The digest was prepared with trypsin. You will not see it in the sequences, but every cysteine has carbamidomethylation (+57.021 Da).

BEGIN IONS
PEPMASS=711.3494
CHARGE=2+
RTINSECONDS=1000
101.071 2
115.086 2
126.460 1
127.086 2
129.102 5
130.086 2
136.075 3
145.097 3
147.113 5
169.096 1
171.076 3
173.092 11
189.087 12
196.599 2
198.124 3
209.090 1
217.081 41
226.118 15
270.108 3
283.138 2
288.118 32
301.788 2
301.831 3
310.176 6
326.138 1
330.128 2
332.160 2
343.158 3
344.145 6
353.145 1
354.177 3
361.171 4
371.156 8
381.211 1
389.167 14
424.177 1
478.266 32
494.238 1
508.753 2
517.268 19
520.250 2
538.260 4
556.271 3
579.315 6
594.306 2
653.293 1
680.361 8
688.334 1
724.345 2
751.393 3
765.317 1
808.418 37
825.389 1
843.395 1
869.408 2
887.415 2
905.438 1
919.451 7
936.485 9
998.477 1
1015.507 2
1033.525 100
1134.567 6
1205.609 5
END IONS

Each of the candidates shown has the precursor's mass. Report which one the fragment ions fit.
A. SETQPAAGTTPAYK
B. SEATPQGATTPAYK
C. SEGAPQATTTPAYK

B
In terms of matched b and y ions, the counts are 10 for A, 17 for B and 9 for C.

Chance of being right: 99%
Assignments: y1 (147.113), y2 (310.176), y3 (381.211), y4 (478.266), y5 (579.315), y6 (680.361), y7 (751.393), y8 (808.418), y9 (936.485), y10 (1033.525), y10++ (517.268), y11 (1134.567), y12 (1205.609), b2 (217.081), b3 (288.118), b4 (389.167), b9 (843.395), y1-H2O (129.102), y1-NH3 (130.086), y9-NH3 (919.451), y10-H2O (1015.507), y10-NH3++ (508.753), y12-H2O++ (594.306), b3-H2O (270.108), b4-H2O (371.156), b7-H2O (653.293), a2 (189.087), a4 (361.171), int. AT-CO (145.097), int. PA (169.096), int. AT (173.092), int. PQ-CO (198.124), int. PQ (226.118), int. PQG (283.138), int. PAY (332.160), int. PQGA (354.177), int. PQGATT (556.271), Imm-Q (101.071), Imm-Y (136.075)